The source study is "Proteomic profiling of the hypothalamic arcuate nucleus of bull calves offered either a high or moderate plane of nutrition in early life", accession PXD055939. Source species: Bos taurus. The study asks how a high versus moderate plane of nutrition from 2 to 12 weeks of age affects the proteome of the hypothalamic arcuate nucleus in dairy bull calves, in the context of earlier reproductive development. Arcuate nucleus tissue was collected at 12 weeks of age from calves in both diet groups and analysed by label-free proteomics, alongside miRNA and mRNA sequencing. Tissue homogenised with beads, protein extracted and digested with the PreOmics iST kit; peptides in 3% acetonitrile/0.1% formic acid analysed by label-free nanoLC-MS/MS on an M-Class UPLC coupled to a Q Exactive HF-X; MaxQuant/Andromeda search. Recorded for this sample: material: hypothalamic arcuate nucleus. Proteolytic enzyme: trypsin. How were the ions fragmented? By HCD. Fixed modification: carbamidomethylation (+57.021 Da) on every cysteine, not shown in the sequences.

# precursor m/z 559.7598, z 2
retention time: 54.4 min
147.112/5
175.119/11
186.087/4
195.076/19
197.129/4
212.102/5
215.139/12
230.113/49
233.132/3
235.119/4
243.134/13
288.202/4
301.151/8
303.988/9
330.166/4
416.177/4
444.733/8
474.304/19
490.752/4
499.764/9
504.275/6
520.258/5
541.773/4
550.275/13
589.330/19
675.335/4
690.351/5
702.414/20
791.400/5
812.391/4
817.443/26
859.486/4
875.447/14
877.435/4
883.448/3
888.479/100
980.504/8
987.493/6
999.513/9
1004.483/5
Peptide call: DDPTWSELR (confidence 90%)
Mods: none
Monoisotopic mass: 1117.5040 Da
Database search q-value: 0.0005
Protein: Dmx like 1 (DMXL1, A0A3Q1NC20)
Location: 1596-1604
Observed mass: 1117.505 Da
Order not shown by the fragments: S6-E7
Interpreted peaks: 175.119 [y1], 288.202 [y2], 444.733 [y7 2+], 504.275 [y4], 690.351 [y5], 791.400 [y6]